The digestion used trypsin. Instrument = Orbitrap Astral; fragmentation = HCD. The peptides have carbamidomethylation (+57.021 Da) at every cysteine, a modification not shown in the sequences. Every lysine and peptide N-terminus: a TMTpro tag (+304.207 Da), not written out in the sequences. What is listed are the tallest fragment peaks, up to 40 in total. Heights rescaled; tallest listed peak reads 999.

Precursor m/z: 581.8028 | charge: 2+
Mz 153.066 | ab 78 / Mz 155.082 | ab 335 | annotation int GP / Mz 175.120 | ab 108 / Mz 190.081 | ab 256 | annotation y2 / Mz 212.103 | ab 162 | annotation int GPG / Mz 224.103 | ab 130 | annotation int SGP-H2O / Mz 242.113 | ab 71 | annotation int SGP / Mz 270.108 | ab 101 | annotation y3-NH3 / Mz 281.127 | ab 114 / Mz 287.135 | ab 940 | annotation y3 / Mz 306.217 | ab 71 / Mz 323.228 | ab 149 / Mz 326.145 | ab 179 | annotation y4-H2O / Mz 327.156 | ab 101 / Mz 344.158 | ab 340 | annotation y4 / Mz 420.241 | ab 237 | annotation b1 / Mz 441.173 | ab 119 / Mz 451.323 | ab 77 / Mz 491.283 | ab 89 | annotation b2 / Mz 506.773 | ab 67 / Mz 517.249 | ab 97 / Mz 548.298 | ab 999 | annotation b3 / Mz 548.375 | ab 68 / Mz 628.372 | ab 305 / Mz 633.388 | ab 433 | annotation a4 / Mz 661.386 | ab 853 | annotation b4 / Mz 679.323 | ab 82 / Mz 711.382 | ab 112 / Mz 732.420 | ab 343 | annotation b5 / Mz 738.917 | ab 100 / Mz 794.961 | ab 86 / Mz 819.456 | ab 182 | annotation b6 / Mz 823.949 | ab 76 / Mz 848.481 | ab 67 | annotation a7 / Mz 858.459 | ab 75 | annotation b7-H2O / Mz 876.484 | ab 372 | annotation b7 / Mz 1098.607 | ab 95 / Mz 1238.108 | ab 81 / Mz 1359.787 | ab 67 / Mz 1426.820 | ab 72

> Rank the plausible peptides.
DAGIASGPGN - confident

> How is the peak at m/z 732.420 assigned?
The ion at m/z 732.420 is b5, corresponding to the first 5 residues (DAGIA), charge 1+.

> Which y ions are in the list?
y2, y3 and y4.

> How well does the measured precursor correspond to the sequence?
The deviation from the calculated m/z of 581.8048 is -3.4 ppm.